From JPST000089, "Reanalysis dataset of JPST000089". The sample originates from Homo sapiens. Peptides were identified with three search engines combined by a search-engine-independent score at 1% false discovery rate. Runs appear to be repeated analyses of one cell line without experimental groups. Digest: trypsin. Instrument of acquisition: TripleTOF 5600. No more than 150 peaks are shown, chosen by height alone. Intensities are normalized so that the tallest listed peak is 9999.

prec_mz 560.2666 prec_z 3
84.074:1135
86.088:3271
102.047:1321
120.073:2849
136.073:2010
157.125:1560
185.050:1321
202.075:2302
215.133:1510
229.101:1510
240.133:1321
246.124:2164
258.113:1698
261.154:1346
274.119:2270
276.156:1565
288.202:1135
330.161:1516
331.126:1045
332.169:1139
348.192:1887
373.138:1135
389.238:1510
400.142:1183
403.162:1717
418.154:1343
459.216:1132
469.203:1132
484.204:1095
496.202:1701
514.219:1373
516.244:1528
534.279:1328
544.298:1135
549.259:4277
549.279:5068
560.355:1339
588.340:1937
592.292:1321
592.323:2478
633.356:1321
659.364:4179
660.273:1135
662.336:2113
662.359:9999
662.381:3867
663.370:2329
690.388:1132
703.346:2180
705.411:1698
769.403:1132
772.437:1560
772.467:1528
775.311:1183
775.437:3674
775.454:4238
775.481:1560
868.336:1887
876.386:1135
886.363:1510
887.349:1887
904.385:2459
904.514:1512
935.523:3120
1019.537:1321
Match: SNSELEDEILC[+57.0215]LEK
Certainty: very high, 98%
Close rivals: none
PTMs: carbamidomethylation on C11 | Molecular formula: C69H115N17O29S | Matched intensity: 24% | Residues the ladder does not order: S1-E4, L5-E6, E13-K14
Fragment ions: 276.156 y2; 331.126 int(NSE); 389.238 y3; 400.142 b4-H2O; 403.162 int(C[+57.0215]LE); 418.154 b4; 514.219 b5-NH3; 549.279 y4; 660.273 b6; 662.359 y5; 775.311 b7; 775.437 y6